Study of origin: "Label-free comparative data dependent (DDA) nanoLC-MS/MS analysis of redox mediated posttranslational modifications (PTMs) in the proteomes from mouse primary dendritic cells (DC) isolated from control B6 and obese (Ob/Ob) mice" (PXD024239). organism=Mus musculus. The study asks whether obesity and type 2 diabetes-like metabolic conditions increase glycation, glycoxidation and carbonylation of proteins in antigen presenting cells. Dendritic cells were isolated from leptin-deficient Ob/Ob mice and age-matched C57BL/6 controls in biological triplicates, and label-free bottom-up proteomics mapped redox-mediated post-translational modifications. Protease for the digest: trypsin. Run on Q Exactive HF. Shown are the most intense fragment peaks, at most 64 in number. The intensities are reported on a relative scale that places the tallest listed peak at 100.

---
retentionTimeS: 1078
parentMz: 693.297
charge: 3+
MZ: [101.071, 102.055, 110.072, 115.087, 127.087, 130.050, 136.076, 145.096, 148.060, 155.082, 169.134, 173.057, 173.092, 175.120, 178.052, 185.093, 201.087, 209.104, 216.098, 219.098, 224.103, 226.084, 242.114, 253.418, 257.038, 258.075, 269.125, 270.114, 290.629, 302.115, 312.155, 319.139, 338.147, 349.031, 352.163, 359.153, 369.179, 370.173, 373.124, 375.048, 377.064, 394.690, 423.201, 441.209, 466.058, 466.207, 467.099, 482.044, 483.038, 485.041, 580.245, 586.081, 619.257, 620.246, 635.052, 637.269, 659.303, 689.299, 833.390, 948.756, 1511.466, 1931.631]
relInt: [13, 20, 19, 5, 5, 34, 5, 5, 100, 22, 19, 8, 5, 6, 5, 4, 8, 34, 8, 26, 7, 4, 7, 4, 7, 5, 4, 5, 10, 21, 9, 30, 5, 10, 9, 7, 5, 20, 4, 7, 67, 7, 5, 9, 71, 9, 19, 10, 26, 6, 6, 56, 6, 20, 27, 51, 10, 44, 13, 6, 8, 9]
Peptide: HAEQNGPVDGQGDNPGSQAAE - 90%
Chemical formula: C82H124N28O36
Monoisotopic mass: 2076.8733 Da
Intensity explained: 47%
Bonds covered: 9 of 20
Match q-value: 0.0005
Measured neutral mass: 2076.869 Da
Specificity: one end was not made by the enzyme
Fragment matches: 148.06 = y1; 219.10 = y2; 659.30 = y7; 209.10 = b2; 338.15 = b3; 466.21 = b4; 580.25 = b5; 290.63 = b5^2; 637.27 = b6; 319.14 = b6^2; 833.39 = b8; 130.05 = y1-H2O; 201.09 = y2-H2O; 619.26 = b6-H2O; 620.25 = b6-NH3; 359.15 = b7-NH3^2; 224.10 = internal PGS-H2O; 242.11 = internal PGS; 269.13 = internal NGP; 312.16 = internal PVD; 369.18 = internal GPVD; 370.17 = internal PGSQ; 441.21 = internal PGSQA; 101.07 = imm Q; 102.06 = imm E; 110.07 = imm H